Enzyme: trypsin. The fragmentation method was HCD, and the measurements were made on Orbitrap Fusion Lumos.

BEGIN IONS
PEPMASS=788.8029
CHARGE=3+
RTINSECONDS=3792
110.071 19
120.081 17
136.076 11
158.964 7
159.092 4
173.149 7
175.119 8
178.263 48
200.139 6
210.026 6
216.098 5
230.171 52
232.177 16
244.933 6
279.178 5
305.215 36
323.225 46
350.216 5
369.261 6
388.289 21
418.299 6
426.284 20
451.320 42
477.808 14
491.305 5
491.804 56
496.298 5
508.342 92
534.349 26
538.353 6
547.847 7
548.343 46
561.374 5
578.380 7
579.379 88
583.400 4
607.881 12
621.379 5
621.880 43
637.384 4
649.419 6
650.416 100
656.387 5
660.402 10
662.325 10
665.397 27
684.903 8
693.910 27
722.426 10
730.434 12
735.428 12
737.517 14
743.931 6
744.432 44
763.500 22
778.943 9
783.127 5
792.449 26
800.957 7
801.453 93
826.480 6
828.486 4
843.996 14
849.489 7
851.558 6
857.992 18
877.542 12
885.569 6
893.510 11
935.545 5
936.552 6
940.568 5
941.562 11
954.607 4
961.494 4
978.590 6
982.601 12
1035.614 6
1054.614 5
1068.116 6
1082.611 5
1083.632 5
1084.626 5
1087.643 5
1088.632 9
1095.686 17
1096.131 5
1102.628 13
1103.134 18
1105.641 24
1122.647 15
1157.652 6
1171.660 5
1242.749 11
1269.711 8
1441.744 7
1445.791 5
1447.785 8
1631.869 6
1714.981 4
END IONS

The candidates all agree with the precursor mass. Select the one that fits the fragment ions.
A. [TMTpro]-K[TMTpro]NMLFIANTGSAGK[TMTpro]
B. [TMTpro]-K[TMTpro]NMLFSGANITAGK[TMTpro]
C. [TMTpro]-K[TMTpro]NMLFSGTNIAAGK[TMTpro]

Result: C, [TMTpro]-K[TMTpro]NMLFSGTNIAAGK[TMTpro]. Matched fragment ions of the b and y series: 16 for A, 20 for B and 27 for C.

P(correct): 99%
Peak assignments:
  120.081 F immonium
  216.098 internal TN
  305.215 whole tag
  369.261 b1^2
  426.284 b2^2
  451.320 y1
  491.804 b3^2
  508.342 y2
  548.343 b4^2
  579.379 y3
  621.880 b5^2
  650.416 y4
  656.387 b6-H2O^2
  665.397 b6^2
  684.903 b7-H2O^2
  693.910 b7^2
  735.428 b8-H2O^2
  737.517 b1
  744.432 b8^2
  763.500 y5
  783.127 precursor-NH3^3
  792.449 b9-H2O^2
  801.453 b9^2
  849.489 b10-NH3^2
  851.558 b2
  857.992 b10^2
  877.542 y6
  893.510 b11^2
  954.607 a3
  978.590 y7
  982.601 b3
  1035.614 y8
  1095.686 b4
  1122.647 y9
  1242.749 b5
  1269.711 y10
  1714.981 b10